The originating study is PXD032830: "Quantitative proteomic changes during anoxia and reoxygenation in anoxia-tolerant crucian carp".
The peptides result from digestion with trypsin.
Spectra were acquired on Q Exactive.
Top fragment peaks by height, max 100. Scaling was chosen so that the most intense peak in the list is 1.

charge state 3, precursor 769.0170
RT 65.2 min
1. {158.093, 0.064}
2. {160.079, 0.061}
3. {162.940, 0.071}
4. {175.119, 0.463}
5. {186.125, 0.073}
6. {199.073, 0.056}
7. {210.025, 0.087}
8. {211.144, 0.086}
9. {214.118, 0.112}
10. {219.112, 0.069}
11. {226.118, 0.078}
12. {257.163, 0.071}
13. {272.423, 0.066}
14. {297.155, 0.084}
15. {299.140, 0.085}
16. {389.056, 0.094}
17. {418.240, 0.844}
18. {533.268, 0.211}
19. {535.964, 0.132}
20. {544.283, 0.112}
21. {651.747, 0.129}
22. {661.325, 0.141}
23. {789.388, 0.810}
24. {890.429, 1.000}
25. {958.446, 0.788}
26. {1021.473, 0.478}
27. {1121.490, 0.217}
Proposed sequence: MTSHPIYQYYMTGAQDGSVR
Estimated confidence: strong
Mods: none | Calculated monoisotopic mass: 2304.0303 Da | Error: -0.5 ppm | Matched intensity: 76% | Bond coverage: 8 of 19 | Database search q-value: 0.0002 | Observed mass: 2304.029 Da | Stretches of unproven order: M1-Q8, G13-A14, G17-V19
Fragment matches: 175.119 y1 | 418.240 y4 | 533.268 y5 | 661.325 y6 | 789.388 y8 | 890.429 y9 | 1021.473 y10 | 958.446 b8 | 158.093 y1-NH3 | 257.163 y2-NH3 | 211.144 PI internal